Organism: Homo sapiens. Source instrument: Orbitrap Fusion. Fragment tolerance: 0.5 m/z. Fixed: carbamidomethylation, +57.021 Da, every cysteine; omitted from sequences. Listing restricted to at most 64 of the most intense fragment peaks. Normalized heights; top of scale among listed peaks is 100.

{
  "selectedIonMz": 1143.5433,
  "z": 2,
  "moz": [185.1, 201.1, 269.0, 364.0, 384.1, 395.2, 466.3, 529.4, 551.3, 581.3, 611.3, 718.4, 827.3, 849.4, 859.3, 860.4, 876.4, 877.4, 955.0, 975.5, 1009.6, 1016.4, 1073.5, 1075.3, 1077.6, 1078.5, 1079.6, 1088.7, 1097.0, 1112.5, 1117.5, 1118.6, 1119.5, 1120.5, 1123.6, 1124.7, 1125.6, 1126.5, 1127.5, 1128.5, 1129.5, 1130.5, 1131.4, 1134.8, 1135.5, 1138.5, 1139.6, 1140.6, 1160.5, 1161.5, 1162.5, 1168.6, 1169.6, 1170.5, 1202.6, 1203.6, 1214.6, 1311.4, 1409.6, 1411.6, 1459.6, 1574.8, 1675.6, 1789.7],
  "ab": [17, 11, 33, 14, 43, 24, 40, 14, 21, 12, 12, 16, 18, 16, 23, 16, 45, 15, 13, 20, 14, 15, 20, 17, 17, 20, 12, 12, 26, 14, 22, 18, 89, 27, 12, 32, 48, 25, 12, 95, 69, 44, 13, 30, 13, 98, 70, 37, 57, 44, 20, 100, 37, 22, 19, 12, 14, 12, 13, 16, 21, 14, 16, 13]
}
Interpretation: MHDLNTDQENLVGTHDAPIR[Label:13C(6)15N(4)] 99%
Modified residues: a heavy SILAC label on R20
Share of listed intensity explained: 28%
Species: Homo sapiens
Neutral mass: 2285.072 Da
Residues whose order the peaks leave open: Q8-E9, G13-T14, P18-I19
Labelled peaks:
  185.1 y1
  269.0 b2
  384.1 b3
  395.2 y3
  466.3 y4
  581.3 y5
  611.3 b5
  718.4 y6
  827.3 b7
  859.3 y8-NH3
  860.4 y8-NH3+i
  876.4 y8
  877.4 y8+i
  975.5 y9
  1009.6 y18^2
  1078.5 y19^2
  1088.7 y10
  1134.8 prec-H2O^2
  1202.6 y11
  1203.6 y11+i
  1311.4 b11
  1459.6 y13
  1574.8 y14
  1789.7 y16